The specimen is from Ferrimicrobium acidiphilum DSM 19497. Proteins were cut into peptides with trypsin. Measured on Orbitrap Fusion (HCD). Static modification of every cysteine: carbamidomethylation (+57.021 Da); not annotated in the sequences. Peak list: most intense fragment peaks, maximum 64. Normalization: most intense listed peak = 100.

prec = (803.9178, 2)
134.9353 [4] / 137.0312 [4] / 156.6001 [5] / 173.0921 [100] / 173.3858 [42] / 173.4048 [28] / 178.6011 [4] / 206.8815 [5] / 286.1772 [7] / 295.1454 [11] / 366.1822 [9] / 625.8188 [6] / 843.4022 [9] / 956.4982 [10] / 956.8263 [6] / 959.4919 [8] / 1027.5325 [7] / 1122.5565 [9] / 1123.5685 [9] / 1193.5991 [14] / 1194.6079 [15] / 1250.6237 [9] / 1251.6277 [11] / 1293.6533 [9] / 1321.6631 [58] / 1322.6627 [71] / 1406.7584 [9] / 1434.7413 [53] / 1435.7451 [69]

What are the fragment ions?
173.0921 y2 | 286.1772 y3 | 295.1454 b2 | 366.1822 b3 | 625.8188 b11 2+ | 959.4919 b8 | 1122.5565 b9 | 1123.5685 b9 iso1 | 1193.5991 b10 | 1194.6079 b10 iso1 | 1250.6237 b11 | 1251.6277 b11 iso1 | 1321.6631 b12 | 1322.6627 b12 iso1 | 1406.7584 a13 | 1434.7413 b13 | 1435.7451 b13 iso1

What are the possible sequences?
1) FFAILTEHYAGALPG	99%

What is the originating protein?
Threonine--tRNA ligase (thrZ, A0A0D8FXE8), residues 522 to 536.

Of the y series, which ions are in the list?
y2 and y3.

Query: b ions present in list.
b2, b3, b8, b9, b10, b11, b12 and b13.